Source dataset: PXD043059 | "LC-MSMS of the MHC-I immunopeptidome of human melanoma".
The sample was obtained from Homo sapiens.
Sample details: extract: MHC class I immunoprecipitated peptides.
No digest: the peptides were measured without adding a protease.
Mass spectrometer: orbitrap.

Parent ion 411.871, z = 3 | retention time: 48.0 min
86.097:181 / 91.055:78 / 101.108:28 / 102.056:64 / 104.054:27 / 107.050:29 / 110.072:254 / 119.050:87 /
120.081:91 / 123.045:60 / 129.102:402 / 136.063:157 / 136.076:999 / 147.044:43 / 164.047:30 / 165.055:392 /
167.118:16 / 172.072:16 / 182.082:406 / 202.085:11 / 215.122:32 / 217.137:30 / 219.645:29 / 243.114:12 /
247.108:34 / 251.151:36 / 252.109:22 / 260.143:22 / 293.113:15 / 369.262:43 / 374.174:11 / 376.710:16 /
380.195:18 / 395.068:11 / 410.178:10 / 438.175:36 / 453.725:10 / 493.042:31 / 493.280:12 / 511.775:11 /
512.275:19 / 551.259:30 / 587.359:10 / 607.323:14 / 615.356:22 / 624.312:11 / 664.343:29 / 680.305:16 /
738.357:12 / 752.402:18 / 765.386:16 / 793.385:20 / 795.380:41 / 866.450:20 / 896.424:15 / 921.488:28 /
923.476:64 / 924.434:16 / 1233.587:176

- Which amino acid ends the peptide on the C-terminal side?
  Tyrosine, Y.

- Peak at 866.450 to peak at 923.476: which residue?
  The match is glycine (G): gap 57.026, residue mass 57.021.

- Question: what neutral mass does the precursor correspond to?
  1232.591 Da, i.e. (m/z − 1.00728) × 3.

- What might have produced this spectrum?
  - KMIELHNGEY	99%

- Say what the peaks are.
  86.097 = L/I immonium, 101.108 = a1, 102.056 = E immonium, 104.054 = M immonium, 110.072 = H immonium, 136.076 = Y immonium, 172.072 = NG internal, 182.082 = y1, 243.114 = b2-NH3, 251.151 = LH internal, 252.109 = HN internal, 260.143 = b2, 293.113 = y2-H2O, 374.174 = MIE internal, 376.710 = b6++, 380.195 = ELH internal, 438.175 = HNGE internal, 453.725 = b8-NH3++, 493.280 = IELH internal, 587.359 = a5, 615.356 = b5, 866.450 = b7, 923.476 = b8, 1233.587 = parent

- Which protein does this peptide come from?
  Cathepsin L2 (CTSV, O60911), residues 57 to 66.

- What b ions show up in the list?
  b2, b5, b6, b7 and b8.